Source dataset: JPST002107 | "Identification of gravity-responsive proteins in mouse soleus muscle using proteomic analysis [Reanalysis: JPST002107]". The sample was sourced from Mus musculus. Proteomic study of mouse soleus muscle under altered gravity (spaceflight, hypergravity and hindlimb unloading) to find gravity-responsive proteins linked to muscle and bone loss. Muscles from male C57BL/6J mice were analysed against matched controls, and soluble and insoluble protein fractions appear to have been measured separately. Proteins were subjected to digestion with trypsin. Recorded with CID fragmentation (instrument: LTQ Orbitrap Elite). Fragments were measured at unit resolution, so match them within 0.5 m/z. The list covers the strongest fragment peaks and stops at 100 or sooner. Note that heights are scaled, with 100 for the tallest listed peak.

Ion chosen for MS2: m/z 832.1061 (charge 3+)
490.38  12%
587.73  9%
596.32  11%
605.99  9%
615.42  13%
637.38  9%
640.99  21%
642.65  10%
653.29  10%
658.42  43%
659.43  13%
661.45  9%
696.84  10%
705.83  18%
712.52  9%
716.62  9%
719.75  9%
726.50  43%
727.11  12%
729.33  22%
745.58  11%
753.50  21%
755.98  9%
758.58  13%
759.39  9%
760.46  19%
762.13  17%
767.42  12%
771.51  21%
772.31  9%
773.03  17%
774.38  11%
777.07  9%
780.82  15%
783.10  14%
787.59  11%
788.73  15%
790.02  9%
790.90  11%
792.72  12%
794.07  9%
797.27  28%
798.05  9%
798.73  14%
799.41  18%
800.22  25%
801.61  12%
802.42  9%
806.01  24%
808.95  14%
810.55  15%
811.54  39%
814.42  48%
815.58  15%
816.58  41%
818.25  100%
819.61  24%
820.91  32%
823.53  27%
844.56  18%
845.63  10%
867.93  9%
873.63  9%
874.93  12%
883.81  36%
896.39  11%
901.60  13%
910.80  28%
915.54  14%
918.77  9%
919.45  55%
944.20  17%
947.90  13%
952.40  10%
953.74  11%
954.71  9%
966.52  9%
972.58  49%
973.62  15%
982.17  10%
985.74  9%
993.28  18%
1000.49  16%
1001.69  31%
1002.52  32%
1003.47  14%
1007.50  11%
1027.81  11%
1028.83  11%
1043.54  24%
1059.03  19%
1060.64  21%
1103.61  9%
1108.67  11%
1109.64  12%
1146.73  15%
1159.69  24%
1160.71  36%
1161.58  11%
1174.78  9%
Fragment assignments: 490.38 -> y4, 658.42 -> y6, 659.43 -> y6 isotope, 726.50 -> b13^2+, 729.33 -> y7 or b7, 762.13 -> b14^2+, 844.56 -> y8, 845.63 -> y8 isotope, 883.81 -> b17^2+ or y17^2+, 915.54 -> y9, 919.45 -> b18^2+, 972.58 -> y10, 973.62 -> y10 isotope, 1043.54 -> y11, 1060.64 -> b21^2+, 1103.61 -> b10, 1160.71 -> y22^2+, 1174.78 -> b11 or b23^2+
Possible identities:
1. SSLKLLSNLFANYAGADAPADK[+43.0058]GK: 0.85
2. something else: 0.15
PTMs: carbamylation on K22
Chemical formula: C110H176N30O36
Calculated mass: 2493.2864 Da
Precursor error: +4.1 ppm
Bond coverage: 9 of 23
Protein match: Myosin-7 (Myh7, Q91Z83)
Order not shown by the fragments: L3-F10, A11-Y13, D17-A18, P19-A20, K22-K24